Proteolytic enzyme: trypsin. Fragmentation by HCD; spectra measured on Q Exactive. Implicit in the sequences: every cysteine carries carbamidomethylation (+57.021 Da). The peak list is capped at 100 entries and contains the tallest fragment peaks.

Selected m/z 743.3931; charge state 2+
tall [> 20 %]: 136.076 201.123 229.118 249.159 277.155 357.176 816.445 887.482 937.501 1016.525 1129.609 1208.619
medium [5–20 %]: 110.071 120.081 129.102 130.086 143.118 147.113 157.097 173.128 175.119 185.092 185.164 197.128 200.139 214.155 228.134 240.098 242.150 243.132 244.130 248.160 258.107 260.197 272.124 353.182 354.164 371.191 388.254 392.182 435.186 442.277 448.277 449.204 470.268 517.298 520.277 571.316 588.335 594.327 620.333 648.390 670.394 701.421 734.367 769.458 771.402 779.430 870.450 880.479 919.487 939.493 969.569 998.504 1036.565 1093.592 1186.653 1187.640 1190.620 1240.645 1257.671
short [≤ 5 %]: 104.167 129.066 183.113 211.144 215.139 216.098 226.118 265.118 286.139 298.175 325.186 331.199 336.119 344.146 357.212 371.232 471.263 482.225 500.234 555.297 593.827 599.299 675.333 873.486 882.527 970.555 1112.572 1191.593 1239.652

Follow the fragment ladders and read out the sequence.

The precursor's neutral mass is 1484.772 Da, given m/z 743.3931 and charge 2+.

Starting from water plus a proton (19.018), the y series reads from the C-terminus:
y1 147.113: +128.095 = K
y2 260.197: +113.084 = L/I
y3 388.254: +128.057 = Q
y4 517.298: +129.044 = E
y5 588.335: +71.037 = A
y6 701.421: +113.086 = L/I
y7 816.445: +115.024 = D
y8 887.482: +71.037 = A
y9 1016.525: +129.043 = E
y10 1129.609: +113.084 = L/I
y11 1257.671: +128.062 = Q
What remains between the final y ion and the whole peptide (MH+)? 228.11 = a gap, perhaps D + L/I, or E + V, or M + P

b series | from N-terminus | start H+ (1.007):
b2 229.118: +228.111 = a gap, perhaps D + L/I, or E + V, or M + P
b3 357.176: +128.058 = Q
b5 599.299: +242.123 = a gap, perhaps E + L/I, or K + N

Reading, N- to C-terminus: [228.111]QLEADLAEQLK (unresolved stretches are given as masses). Mass does not tell L from I, so L stands for either.

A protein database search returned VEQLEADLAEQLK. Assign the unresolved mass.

Gap 228.111 -> VE (228.111)
Peptide mass: 1484.772 Da (calculated).

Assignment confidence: very high, 99%
Marked peaks:
| m/z | ion |
|---|---|
| 147.11 | y1 |
| 260.20 | y2 |
| 388.25 | y3 |
| 517.30 | y4 |
| 588.34 | y5 |
| 701.42 | y6 |
| 816.45 | y7 |
| 887.48 | y8 |
| 1016.53 | y9 |
| 1129.61 | y10 |
| 1257.67 | y11 |
| 229.12 | b2 |
| 357.18 | b3 |
| 599.30 | b5 |
| 129.10 | y1-H2O |
| 130.09 | y1-NH3 |
| 371.23 | y3-NH3 |
| 870.45 | y8-NH3 |
| 1112.57 | y10-NH3 |
| 1239.65 | y11-H2O |
| 1240.65 | y11-NH3 |
| 620.33 | y11-H2O^2+ |
| 201.12 | a2 |
| 353.18 | EQL-H2O internal |
| 371.19 | EQL internal |
| 500.23 | EQLE internal |